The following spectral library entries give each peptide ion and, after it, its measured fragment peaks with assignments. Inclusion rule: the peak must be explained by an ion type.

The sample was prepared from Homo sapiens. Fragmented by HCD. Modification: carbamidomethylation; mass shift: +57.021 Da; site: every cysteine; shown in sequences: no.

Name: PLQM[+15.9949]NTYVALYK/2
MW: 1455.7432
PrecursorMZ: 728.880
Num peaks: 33
129.1028 25 y(1)-H2O+
130.0869 19 y(1)-NH3+
136.0764 45 Imm-Y
147.1134 41 y(1)+
183.1499 85 a(2)+
211.1449 48 b(2)+
242.1511 12 int LQ
292.1661 11 y(2)-H2O+
310.1772 100 y(2)+
339.2038 51 b(3)+
423.2615 37 y(3)+
486.2390 18 b(4)+
494.2990 51 y(4)+
593.3675 28 y(5)+
614.8079 44 y(10)-H2O++
623.8135 21 y(10)++
680.3525 14 y(11)++
696.8820 34 prec-CH4SO++
701.3287 12 b(6)+
720.3738 24 prec-NH3++
756.4326 31 y(6)+
857.4745 19 y(7)+
864.3946 18 b(7)+
963.4619 24 b(8)+
971.5248 49 y(8)+
1034.5024 39 b(9)+
1054.5583 29 y(9)-CH4SO+
1118.5592 41 y(9)+
1147.5884 18 b(10)+
1182.6161 23 y(10)-CH4SO+
1229.5948 18 y(10)-NH3+
1246.6211 24 y(10)+
1295.7031 8 y(11)-CH4SO+
Confidence in the match: 0.99

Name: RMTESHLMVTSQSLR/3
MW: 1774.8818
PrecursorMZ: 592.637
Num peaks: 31
110.0722 40 Imm-H
175.1197 14 y(1)+
197.1039 4 int SH-CO
217.1375 5 int LM-CO
225.0992 5 int SH
245.1331 3 int LM
362.6649 23 b(6)-H2O++
371.6703 100 b(6)++
375.2361 5 y(3)+
389.1985 3 b(3)+
428.2124 62 b(7)++
490.2462 6 a(4)+
493.7337 18 b(8)++
503.2969 6 y(4)+
518.2416 25 b(4)+
543.2684 6 b(9)++
577.2783 8 a(5)+
587.2634 20 b(5)-H2O+
590.3289 22 y(5)+
605.2739 58 b(5)+
674.3512 3 y(6)-NH3+
691.3761 73 y(6)+
714.3383 16 a(6)+
742.3328 70 b(6)+
772.4353 4 y(7)-H2O+
790.4454 67 y(7)+
827.4252 5 a(7)+
855.4174 5 b(7)+
903.4720 4 y(8)-H2O+
921.4861 82 y(8)+
1034.5703 24 y(9)+
Confidence in the match: 0.99

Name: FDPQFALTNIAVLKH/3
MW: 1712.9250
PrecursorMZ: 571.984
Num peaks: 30
101.0714 7 Imm-Q
110.0716 24 Imm-H
120.0810 100 Imm-F
143.1181 5 int AV-CO
156.0769 79 y(1)+
157.1337 4 int AL-CO
171.1130 7 int AV
185.1288 4 int AL
191.1181 11 int FA-CO
198.1239 9 int PQ-CO
200.1396 4 int NI-CO
216.0981 7 int TN
219.1130 6 int FA
226.1187 47 int PQ
228.1343 4 int NI
235.1078 22 a(2)+
242.1863 19 int LK
263.1029 10 b(2)+
284.1726 14 y(2)+
284.1971 8 int IAV
299.1718 5 int NIA
329.1821 4 int LTN
373.1869 18 int PQF
397.2566 13 y(3)+
400.2197 5 int ALTN
444.2245 20 int PQFA
496.3249 11 y(4)+
557.3086 10 int PQFAL
567.3615 18 y(5)+
895.5374 4 y(8)+
Confidence in the match: 0.99

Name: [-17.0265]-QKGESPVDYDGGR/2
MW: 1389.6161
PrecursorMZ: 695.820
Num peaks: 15
222.1258 7 b(2)-H2O+
240.1373 33 b(2)+
279.1474 7 b(3)-H2O+
289.1647 54 y(3)+
297.1602 8 b(3)+
398.2113 8 a(4)+
404.1955 9 y(4)+
426.2017 15 b(4)+
495.2281 26 b(5)-H2O+
513.2359 16 b(5)+
567.2574 36 y(5)+
682.2885 38 y(6)+
878.4130 100 y(8)+
965.4449 51 y(9)+
1151.5133 14 y(11)+
Confidence in the match: 0.99